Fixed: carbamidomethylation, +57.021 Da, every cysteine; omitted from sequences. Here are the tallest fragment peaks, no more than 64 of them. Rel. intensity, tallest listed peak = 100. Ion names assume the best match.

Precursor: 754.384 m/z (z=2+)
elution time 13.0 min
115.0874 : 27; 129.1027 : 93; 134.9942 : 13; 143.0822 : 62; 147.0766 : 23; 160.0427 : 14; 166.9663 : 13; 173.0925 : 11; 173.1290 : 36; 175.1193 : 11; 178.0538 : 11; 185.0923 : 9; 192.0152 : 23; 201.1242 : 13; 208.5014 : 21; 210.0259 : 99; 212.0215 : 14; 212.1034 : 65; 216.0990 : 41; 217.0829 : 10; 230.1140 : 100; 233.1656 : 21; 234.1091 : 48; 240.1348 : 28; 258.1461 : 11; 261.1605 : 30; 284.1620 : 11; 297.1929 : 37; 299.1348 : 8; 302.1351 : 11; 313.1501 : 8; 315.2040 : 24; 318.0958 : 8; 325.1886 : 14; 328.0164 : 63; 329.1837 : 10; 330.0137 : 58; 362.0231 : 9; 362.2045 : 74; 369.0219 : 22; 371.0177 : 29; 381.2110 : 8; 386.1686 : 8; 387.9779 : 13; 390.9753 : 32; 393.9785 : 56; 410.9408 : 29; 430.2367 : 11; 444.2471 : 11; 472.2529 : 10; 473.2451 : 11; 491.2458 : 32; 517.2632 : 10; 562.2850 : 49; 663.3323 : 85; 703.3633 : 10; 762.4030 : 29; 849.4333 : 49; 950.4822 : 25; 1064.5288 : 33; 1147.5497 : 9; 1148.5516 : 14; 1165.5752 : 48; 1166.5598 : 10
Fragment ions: 115.0874 -> a_2; 143.0822 -> b_2; 147.0766 -> y_1; 173.0925 -> int(TA); 173.1290 -> int(SL-CO); 201.1242 -> int(SL); 212.1034 -> b_3-H2O; 216.0990 -> y_2-H2O; 217.0829 -> y_2-NH3; 230.1140 -> b_3; 234.1091 -> y_2; 240.1348 -> int(EK-H2O); 258.1461 -> int(EK); 302.1351 -> int(TAE); 325.1886 -> b_4-H2O; 329.1837 -> int(LTN); 362.2045 -> y_3; 444.2471 -> b_5; 491.2458 -> y_4; 562.2850 -> y_5; 663.3323 -> y_6; 762.4030 -> y_7; 849.4333 -> y_8; 950.4822 -> y_9; 1064.5288 -> y_10; 1148.5516 -> y_11-NH3; 1165.5752 -> y_11
Top hit: AASLTNTSVTAEKSQ - very strong, 99%
PTMs: none
Calculated mass: 1506.7526 Da
Cleavages seen: 13 of 14
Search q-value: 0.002
Measured neutral mass: 1506.753 Da
Cleavage: one end was not made by the enzyme
Residues the ladder does not order: none

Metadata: For digestion, trypsin was used. The fragmentation method was HCD, and the measurements were made on Q Exactive HF.